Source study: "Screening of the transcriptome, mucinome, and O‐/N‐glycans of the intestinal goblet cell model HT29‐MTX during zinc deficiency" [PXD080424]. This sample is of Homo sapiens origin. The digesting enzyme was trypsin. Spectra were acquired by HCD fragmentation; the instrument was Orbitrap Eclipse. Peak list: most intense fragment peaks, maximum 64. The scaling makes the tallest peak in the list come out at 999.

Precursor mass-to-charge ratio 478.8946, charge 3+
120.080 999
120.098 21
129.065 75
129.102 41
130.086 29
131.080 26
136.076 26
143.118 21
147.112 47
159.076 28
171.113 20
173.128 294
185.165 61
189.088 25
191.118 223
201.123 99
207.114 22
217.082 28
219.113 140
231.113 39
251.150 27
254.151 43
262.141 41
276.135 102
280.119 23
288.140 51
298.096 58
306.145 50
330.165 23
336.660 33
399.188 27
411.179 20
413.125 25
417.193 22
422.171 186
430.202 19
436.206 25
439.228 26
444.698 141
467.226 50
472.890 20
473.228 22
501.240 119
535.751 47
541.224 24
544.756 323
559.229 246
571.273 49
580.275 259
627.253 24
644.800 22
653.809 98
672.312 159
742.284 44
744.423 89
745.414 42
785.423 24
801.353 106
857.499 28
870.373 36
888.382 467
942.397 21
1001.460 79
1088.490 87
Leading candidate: GAFASLSELHC(+57.02)DK (99%)
Mass error: +0.7 ppm | Protein match: Hemoglobin fetal subunit beta (P02081) | Protein positions: 82-94 | Neutral mass: 1433.662 Da | Order not fixed by the main ion series: G1-A2
Fragment annotation: 120.08 imm. F, 888.38 y7+, 544.76 y9++, 173.13 int SL-CO, 580.28 y10++, 559.23 y4+, 191.12 int AF-CO, 422.17 y3+, 672.31 y5+, 444.70 y7++, 219.11 int AF, 501.24 y8++, 801.35 y6+, 276.14 b3+, 201.12 int SL, 653.81 y11++, 129.07 b2+, 298.10 int HC(+57.02), 306.15 int FAS, 467.23 int SELH, 571.27 y10-H2O++, 535.75 y9-H2O++, 147.11 y1+, 262.14 y2+, 129.10 y1-H2O+, 870.37 y7-H2O+, 336.66 y5++, 130.09 y1-NH3+, 217.08 int SE, 159.08 int AS, 251.15 int LH, 131.08 int AS-CO, 436.21 y11+++, 413.13 int HC(+57.02)D, 189.09 int SE-CO, 541.22 y4-H2O+, 330.17 int LSE, 280.12 y4++, 473.23 precursor-H2O+++ iso1, 644.80 y11-H2O++, 411.18 int LHC(+57.02), 472.89 precursor-H2O+++